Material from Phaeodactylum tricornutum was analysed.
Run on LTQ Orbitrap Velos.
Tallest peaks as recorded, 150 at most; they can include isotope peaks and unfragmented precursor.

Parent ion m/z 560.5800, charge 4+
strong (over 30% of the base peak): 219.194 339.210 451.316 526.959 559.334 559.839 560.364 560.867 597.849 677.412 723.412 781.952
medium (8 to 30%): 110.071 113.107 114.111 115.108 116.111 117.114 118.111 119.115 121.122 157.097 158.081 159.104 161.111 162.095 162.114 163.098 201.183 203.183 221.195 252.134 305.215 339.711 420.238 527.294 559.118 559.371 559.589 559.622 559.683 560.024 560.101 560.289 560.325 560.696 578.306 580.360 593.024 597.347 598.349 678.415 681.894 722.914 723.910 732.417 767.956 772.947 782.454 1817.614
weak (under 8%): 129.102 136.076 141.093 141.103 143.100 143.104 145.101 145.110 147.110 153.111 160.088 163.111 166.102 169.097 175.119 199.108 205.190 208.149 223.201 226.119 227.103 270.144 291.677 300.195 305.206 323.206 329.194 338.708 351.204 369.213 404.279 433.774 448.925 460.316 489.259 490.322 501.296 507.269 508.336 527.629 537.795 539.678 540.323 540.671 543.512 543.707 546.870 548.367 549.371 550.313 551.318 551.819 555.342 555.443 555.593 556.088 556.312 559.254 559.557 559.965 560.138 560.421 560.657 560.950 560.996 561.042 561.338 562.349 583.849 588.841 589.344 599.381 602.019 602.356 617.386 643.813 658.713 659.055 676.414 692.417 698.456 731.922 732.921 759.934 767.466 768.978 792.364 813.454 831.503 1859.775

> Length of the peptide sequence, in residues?
It has 13 residues.

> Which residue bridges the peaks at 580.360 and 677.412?
Observed difference: 97.052. Matching residue: proline (P). Residue mass: 97.053.

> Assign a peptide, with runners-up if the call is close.
  [+304.2054]-DSAPSK[+304.2054]PATVPEK[+304.2054] - 99%

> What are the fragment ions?
451.316 [y1 +K[+304.2054]], 580.360 [y2 +E], 677.412 [y3 +P], 339.210 [y3^2], 831.503 [y10^2], 420.238 [b1 +[+304.2054]-D], 507.269 [b2 +S], 578.306 [b3 +A], 597.849 [b6^2 +PSK[+304.2054]], 681.894 [b8^2 +PA], 732.417 [b9^2 +T], 781.952 [b10^2 +V], 562.349 [y2-H2O], 489.259 [b2-H2O], 588.841 [b6-H2O^2], 723.412 [b9-H2O^2], 772.947 [b10-H2O^2], 550.313 [a3], 141.103 [int. AP-CO], 169.097 [int. AP], 199.108 [int. PE-CO], 227.103 [int. PE], 252.134 [int. PAT-H2O], 270.144 [int. PAT], 369.213 [int. PATV], 599.381 [int. PSK[+304.2054]-H2O], 617.386 [int. PSK[+304.2054]], 305.215 [tag ion], 113.107 [tag reporter], 114.111 [tag reporter], 115.108 [tag reporter], 116.111 [tag reporter], 117.114 [tag reporter], 118.111 [tag reporter], 119.115 [tag reporter], 121.122 [tag reporter], 339.711 [y3^2 M+1], 589.344 [b6-H2O^2 M+1], 598.349 [b6^2 M+1], 678.415 [y3 M+1], 723.910 [b9-H2O^2 M+1], 732.921 [b9^2 M+1], 782.454 [b10^2 M+1]

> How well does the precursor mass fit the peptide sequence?
Error -3.5 ppm vs. calculated m/z 560.5820.

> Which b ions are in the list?
b1, b2, b3, b6, b8, b9 and b10.

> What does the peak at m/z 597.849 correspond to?
The peak at m/z 597.849 is b6^2: the first 6 residues (DSAPSK), charge 2+.

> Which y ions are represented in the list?
y1, y2, y3 and y10.